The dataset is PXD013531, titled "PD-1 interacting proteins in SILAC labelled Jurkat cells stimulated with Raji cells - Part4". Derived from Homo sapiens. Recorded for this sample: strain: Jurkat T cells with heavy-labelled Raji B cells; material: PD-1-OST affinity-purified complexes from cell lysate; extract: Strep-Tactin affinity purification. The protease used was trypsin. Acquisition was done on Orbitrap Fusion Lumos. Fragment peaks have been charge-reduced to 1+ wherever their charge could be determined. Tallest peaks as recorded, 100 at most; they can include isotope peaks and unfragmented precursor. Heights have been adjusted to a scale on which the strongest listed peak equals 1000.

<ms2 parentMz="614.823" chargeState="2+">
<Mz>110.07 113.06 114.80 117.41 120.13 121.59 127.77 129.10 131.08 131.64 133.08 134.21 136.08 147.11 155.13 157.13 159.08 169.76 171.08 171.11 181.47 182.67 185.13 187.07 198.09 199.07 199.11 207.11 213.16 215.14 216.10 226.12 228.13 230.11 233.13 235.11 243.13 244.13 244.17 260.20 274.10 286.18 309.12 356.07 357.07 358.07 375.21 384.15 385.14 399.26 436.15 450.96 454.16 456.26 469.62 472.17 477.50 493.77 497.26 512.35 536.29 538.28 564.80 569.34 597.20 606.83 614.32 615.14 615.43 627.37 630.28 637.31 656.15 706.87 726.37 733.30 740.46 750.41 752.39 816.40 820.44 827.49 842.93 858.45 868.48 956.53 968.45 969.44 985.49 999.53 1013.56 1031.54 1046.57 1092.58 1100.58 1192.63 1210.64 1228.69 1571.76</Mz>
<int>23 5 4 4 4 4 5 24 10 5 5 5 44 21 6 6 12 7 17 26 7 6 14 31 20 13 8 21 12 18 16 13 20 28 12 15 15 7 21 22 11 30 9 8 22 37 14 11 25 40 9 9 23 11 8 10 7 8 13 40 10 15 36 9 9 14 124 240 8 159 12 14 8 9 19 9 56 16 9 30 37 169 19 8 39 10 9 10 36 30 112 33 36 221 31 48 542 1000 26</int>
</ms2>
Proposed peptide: QSGESIDIITR(+10.01)
ID confidence: 0.99
Modified residues: a heavy SILAC label on R11 | Share of listed intensity explained: 19% | Cleavages seen: 10 of 10 | Protein: DNA damage-binding protein 1 (DDB1, Q16531) | Protein positions: 93-103 | Taxon: Homo sapiens | Precursor neutral mass: 1227.631 Da | Order not shown by the fragments: none
Matched peaks: 185.13 (y1), 286.18 (y2), 399.26 (y3), 512.35 (y4), 627.37 (y5), 740.46 (y6), 827.49 (y7), 956.53 (y8), 1013.56 (y9), 1100.58 (y10), 216.10 (b2), 198.09 (b2-H2O), 199.07 (b2-NH3), 384.15 (b4-H2O), 385.14 (b4-NH3), 472.17 (b5-NH3), 274.10 (int. SGE)